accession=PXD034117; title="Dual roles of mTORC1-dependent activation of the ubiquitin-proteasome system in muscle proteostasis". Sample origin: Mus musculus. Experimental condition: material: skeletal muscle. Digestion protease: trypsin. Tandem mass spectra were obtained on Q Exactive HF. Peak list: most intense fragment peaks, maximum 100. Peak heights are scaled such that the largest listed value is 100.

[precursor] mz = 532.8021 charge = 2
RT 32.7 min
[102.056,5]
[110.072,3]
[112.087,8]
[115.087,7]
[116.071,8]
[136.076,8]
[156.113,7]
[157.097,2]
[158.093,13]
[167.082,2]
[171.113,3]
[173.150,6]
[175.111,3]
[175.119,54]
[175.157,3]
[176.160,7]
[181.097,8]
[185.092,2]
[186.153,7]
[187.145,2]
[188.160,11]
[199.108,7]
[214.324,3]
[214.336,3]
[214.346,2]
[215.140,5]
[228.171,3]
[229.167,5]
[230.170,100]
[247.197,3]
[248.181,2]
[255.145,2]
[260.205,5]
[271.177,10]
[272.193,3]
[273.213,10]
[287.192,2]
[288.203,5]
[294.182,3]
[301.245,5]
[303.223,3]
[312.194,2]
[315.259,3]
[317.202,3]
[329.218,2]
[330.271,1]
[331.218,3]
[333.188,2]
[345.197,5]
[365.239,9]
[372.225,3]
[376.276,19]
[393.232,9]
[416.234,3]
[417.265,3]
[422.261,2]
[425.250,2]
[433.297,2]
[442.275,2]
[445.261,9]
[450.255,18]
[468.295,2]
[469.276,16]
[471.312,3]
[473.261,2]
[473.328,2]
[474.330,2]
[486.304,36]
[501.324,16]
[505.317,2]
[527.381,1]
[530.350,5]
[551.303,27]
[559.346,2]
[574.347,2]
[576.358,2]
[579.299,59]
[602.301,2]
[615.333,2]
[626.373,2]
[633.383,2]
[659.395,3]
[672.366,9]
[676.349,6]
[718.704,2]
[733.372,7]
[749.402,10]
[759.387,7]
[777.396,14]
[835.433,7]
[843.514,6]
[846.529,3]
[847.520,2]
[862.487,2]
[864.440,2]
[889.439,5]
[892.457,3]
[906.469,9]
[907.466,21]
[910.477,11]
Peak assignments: imm(E) at 102.056 | imm(R-NH3) at 112.087 | imm(Y) at 136.076 | y1-NH3 at 158.093 | internal PT-CO at 171.113 | y1 at 175.119 | internal PT-H2O at 181.097 | internal TL-CO at 187.145 | internal PT at 199.108 | internal TL at 215.140 | tag ion at 230.170 | y2-NH3 at 271.177 | y2 at 288.203 | internal PTL-H2O at 294.182 | internal PTL at 312.194 | a1 at 365.239 | y3-NH3 at 372.225 | b1 at 393.232 | a2 at 422.261 | b2 at 450.255 | y4-H2O at 468.295 | y4-NH3 at 469.276 | y4 at 486.304 | a3 at 551.303 | b3 at 579.299 | y6 at 672.366 | b4 at 676.349 | a5 at 749.402 | b5-H2O at 759.387 | b5 at 777.396
Shortlist: {"(+229.16)-YGEPTLR": "confident"}
Molecular formula: C45[13C]4H78N11[15N]O14
Monoisotopic mass: 1063.5865 Da
Precursor error: +3.0 ppm
Share of listed intensity explained: 61%
Bonds covered: 6 of 6
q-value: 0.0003
Protein match: 26S proteasome non-ATPase regulatory subunit 2 (Psmd2, Q8VDM4)
Species: Mus musculus
Precursor neutral mass: 1063.590 Da
Residues the ladder does not order: none